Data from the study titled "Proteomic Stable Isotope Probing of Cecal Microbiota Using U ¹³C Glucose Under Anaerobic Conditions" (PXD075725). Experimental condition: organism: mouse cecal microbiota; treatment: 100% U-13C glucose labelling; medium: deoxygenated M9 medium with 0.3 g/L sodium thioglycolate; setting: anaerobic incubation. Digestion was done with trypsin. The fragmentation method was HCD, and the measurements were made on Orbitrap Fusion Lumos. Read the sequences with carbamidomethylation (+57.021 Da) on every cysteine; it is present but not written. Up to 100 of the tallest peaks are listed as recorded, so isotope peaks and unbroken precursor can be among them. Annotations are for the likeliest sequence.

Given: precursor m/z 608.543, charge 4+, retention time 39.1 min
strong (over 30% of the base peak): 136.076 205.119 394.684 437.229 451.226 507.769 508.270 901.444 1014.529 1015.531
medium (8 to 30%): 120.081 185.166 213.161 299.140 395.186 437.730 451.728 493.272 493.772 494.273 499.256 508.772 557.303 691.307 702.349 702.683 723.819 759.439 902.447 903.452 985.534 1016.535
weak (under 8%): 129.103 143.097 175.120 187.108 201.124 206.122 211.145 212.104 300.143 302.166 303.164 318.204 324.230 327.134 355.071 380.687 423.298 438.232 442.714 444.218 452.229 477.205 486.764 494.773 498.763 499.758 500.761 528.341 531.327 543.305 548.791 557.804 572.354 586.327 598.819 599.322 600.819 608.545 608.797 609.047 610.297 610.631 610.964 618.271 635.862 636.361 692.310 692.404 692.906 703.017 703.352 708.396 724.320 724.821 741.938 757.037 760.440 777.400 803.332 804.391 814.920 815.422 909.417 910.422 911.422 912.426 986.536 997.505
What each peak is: 175.120 (y1); 531.327 (y4); 759.439 (y6); 985.534 (y8); 493.272 (y8(2+)); 598.819 (y10(2+)); 814.920 (y14(2+)); 702.349 (y18(3+)); 327.134 (b2); 803.332 (b6); 618.271 (b10(2+)); 723.819 (b12(2+)); 299.140 (a2); 608.545 (precursor(4+)); 120.081 (immonium F); 136.076 (immonium Y); 300.143 (a2 13C); 599.322 (y10(2+) 13C); 608.797 (precursor(4+) 13C); 609.047 (precursor(4+) 13C2); 702.683 (y18(3+) 13C); 703.017 (y18(3+) 13C2); 703.352 (y18(3+) 13C3); 724.320 (b12(2+) 13C); 724.821 (b12(2+) 13C2); 760.440 (y6 13C); 815.422 (y14(2+) 13C); 986.536 (y8 13C)
Candidates, best first:
1. YYAMHHPFTSPNPEDIDKLR (99%)
Molecular formula: C110H159N29O32S | Calculated mass: 2430.1427 Da | Backbone bonds with an ion: 7 of 19 | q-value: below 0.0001 | Measured neutral mass: 2430.143 Da